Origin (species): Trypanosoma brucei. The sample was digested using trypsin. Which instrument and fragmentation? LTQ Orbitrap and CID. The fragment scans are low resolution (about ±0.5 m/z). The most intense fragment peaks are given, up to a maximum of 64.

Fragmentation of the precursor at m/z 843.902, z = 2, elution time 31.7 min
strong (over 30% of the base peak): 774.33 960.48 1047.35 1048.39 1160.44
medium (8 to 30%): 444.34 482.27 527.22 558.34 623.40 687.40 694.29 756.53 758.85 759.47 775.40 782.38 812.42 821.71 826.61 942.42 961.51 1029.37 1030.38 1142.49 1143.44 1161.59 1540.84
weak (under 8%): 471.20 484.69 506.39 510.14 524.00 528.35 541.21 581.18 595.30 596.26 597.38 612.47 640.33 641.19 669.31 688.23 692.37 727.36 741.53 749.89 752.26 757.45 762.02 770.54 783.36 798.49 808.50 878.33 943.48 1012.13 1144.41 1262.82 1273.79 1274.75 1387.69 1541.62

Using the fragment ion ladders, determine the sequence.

The uncharged mass of the precursor at m/z 843.902 (2+) is 1685.789 Da.

y ladder, starting at 19.018 for water plus a proton, read from the C-terminus:
y(n) 444.34: +425.32 = residues left unassigned
y(n) 558.34: +114.00 = N
y(n) 687.40: +129.06 = E
y(n) 774.33: +86.93 = S
y(n) 960.48: +186.15 = W
y(n) 1047.35: +86.87 = S
y(n) 1160.44: +113.09 = L/I
y(n) 1273.79: +113.35 = L/I
y(n) 1387.69: +113.90 = N
MH+ minus the last y ion: 299.11 = maybe L/I + W; order not shown

b series | from N-terminus | start H+ (1.007):
b(n) 527.22: +526.21 = residues left unassigned
b(n) 640.33: +113.11 = L/I
b(n) 727.36: +87.03 = S
b(n) 1540.84: +813.48 = residues left unassigned
From the last b ion to the whole peptide (MH+ - H2O): 127.95 = K/Q

Between the cleavages of b 1540.84 and y 444.34, by the precursor mass: 297.38 = maybe C(+57.02) + H; order not shown

What the steps support is {299.11}NLLSWSEN{297.38}(K/Q); they leave the rest open. Leu and Ile weigh the same, so both are written L.

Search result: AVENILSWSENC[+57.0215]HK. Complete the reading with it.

Gap 299.11 -> AVE (299.148)
Gap 297.38 -> C[+57.0215]H (297.090)
The whole peptide comes to 1685.783 Da, against 1685.789 measured.

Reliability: 99%
Assignments: 1047.35: y8, 774.33: y6, 1160.44: y9, 960.48: y7, 1048.39: y8 iso1, 1161.59: y9 iso1, 758.85: y12²⁺, 775.40: y6 iso1, 527.22: b5, 558.34: y4, 694.29: y11²⁺, 687.40: y5, 444.34: y3, 623.40: b6-NH3, 1030.38: y8-NH3, 961.51: y7 iso1, 1029.37: y8-H2O, 1142.49: y9-H2O, 1540.84: b13, 942.42: y7-H2O, 640.33: b6, 541.21: y4-NH3, 669.31: y5-H2O, 688.23: y5 iso1, 1387.69: y11, 510.14: b5-NH3, 1273.79: y10, 612.47: a6, 727.36: b7, 528.35: b5 iso1, 1274.75: y10 iso1, 808.50: y13²⁺